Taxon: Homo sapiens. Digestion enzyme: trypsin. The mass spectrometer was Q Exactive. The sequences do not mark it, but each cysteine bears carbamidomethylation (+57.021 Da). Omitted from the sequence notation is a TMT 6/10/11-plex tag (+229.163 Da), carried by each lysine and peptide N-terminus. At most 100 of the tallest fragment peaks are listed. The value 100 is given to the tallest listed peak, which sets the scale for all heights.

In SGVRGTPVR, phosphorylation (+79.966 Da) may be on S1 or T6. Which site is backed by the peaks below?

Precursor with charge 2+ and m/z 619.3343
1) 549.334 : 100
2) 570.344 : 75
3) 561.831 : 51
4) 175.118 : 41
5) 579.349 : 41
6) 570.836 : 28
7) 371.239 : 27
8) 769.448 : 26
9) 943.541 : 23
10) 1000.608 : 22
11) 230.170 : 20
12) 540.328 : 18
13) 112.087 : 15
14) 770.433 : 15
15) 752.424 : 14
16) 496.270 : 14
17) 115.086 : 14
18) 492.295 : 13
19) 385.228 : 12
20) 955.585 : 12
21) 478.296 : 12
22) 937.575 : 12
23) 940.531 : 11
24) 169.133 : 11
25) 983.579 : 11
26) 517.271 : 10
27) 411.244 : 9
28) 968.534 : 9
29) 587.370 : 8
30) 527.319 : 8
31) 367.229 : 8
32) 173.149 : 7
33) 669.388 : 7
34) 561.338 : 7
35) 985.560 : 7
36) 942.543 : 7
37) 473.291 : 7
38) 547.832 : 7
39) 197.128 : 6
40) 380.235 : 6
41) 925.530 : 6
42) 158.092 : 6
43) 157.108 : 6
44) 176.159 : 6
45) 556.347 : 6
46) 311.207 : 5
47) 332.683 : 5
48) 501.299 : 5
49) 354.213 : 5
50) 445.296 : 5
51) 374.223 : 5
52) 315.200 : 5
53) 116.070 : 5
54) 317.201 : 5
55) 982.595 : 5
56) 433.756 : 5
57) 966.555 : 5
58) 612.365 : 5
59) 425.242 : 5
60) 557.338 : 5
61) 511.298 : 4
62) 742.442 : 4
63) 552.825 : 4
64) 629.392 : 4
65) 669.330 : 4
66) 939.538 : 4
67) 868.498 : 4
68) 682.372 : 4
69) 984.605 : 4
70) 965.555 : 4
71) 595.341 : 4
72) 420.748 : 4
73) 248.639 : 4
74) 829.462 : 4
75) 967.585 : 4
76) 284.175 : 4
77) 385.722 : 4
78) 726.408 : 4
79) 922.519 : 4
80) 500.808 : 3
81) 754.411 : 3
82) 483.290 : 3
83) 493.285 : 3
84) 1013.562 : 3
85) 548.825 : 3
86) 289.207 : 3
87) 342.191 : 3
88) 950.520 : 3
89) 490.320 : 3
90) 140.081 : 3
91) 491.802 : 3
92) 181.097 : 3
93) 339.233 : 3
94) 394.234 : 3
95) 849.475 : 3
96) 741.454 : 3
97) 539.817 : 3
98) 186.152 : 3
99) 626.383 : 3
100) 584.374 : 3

What is seen for b4(2+) at 315.200, b2 at 374.223 and b3 at 473.291 fits T6 and does not fit S1. So it is T6: SGVRGT[Phospho]PVR.

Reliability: 99%
Ion assignments: 112.087 imm R-NH3, 157.108 y1-H2O, 158.092 y1-NH3, 175.118 y1, 230.170 tag ion, 289.207 a1, 315.200 b4(2+), 317.201 b1, 354.213 y3-NH3, 371.239 y3, 374.223 b2, 385.228 b6-H3PO4(2+), 433.756 b7-H3PO4(2+), 445.296 a3, 473.291 b3, 483.290 b8-H3PO4(2+), 511.298 y5-H3PO4, 570.344 precursor-H3PO4(2+), 612.365 b4-NH3, 629.392 b4, 669.388 b5-NH3, 769.448 b6-H3PO4